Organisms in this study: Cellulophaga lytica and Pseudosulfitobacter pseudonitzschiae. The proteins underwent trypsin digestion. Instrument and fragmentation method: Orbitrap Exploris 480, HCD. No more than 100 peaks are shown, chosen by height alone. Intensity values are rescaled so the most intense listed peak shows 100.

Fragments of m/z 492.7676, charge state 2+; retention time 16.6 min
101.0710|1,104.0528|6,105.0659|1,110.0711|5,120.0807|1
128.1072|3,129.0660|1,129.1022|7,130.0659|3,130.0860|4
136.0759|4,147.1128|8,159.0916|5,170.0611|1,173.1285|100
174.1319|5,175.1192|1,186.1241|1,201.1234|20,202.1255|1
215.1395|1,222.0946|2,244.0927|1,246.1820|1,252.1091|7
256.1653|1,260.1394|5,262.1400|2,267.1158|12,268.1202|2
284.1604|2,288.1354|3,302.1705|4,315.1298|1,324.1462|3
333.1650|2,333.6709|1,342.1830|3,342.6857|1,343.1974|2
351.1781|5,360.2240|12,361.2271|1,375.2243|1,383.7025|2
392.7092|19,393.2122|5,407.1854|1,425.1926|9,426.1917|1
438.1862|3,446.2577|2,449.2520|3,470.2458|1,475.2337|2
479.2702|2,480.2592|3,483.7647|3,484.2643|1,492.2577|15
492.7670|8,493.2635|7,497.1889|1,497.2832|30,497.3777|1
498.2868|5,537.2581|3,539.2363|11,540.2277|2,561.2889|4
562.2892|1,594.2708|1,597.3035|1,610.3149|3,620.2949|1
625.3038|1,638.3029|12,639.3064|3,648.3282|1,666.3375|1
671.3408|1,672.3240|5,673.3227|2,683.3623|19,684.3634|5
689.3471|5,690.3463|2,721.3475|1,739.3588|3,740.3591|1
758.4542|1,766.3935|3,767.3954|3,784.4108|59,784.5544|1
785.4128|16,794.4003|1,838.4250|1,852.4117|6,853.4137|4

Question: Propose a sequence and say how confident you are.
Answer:
#1 SITWHNVK (99%)

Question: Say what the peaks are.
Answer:
| m/z | ion |
|---|---|
| 147.11 | y1 |
| 246.18 | y2 |
| 360.22 | y3 |
| 497.28 | y4 |
| 683.36 | y5 |
| 342.18 | y5^2 |
| 784.41 | y6 |
| 392.71 | y6^2 |
| 449.25 | y7^2 |
| 201.12 | b2 |
| 302.17 | b3 |
| 625.30 | b5 |
| 739.36 | b6 |
| 838.43 | b7 |
| 129.10 | y1-H2O |
| 130.09 | y1-NH3 |
| 343.20 | y3-NH3 |
| 479.27 | y4-H2O |
| 480.26 | y4-NH3 |
| 666.34 | y5-NH3 |
| 333.67 | y5-NH3^2 |
| 766.39 | y6-H2O |
| 383.70 | y6-H2O^2 |
| 284.16 | b3-H2O |
| 721.35 | b6-H2O |
| 173.13 | a2 |
| 483.76 | parent-H2O^2 |
| 492.77 | parent^2 |
| 215.14 | IT internal |
| 252.11 | HN internal |
| 260.14 | TW-CO internal |
| 288.14 | TW internal |
| 324.15 | WH internal |
| 351.18 | HNV internal |
| 407.19 | TWH-H2O internal |
| 425.19 | TWH internal |
| 438.19 | WHN internal |
| 537.26 | WHNV internal |
| 539.24 | TWHN internal |
| 110.07 | immonium H |
| 159.09 | immonium W |
| 174.13 | a2+i |
| 202.13 | b2+i |
| 342.69 | y5^2+i |
| 361.23 | y3+i |
| 393.21 | y6^2+i |
| 426.19 | TWH internal+i |
| 484.26 | parent-H2O^2+i |
| 498.29 | y4+i |
| 684.36 | y5+i |
| 740.36 | b6+i |
| 785.41 | y6+i |
Probably mixed in: MYQDALDK, charge 2, m/z 492.23; its peaks: y2 262.14, y3 375.22, y4 446.26, y5 561.29, y6 689.35, y7 852.41